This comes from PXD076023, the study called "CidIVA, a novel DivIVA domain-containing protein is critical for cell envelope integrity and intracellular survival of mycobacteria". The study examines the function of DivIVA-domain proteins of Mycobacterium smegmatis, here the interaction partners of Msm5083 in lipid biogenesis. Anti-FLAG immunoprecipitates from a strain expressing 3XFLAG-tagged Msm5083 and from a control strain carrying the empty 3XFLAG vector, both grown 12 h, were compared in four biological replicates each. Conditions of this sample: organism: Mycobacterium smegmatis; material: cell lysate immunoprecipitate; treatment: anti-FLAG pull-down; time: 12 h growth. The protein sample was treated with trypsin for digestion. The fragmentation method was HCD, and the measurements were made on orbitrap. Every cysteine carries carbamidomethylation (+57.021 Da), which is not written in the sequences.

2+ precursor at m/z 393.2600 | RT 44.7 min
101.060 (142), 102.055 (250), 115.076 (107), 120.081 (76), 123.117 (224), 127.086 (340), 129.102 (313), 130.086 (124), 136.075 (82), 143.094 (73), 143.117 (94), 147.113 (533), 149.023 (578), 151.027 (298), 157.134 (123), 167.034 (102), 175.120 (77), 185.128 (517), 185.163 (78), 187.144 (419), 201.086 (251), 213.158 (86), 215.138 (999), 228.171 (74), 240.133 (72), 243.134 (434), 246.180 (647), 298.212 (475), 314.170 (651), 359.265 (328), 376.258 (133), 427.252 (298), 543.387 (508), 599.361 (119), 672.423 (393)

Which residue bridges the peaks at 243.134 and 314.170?
Difference 71.036, in line with alanine (A) (residue mass 71.037).

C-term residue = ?
Lysine (K).

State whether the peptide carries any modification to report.
Yes. What should be reported: deamidation on Q2.

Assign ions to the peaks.
147.11: y1 | 246.18: y2 | 359.27: y3 | 543.39: y5 | 672.42: y6 | 243.13: b2 | 314.17: b3 | 427.25: b4 | 129.10: y1-H2O | 130.09: y1-NH3 | 228.17: y2-H2O | 215.14: a2 | 157.13: int(AI-CO) | 185.13: int(AI) | 185.16: int(IV-CO) | 201.09: int(Q[Deamidated]A) | 213.16: int(IV) | 298.21: int(AII)

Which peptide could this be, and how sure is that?
LQ[Deamidated]AIIVK
Match confidence: very high

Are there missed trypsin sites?
Missed sites: 0.

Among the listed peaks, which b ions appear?
b2, b3 and b4.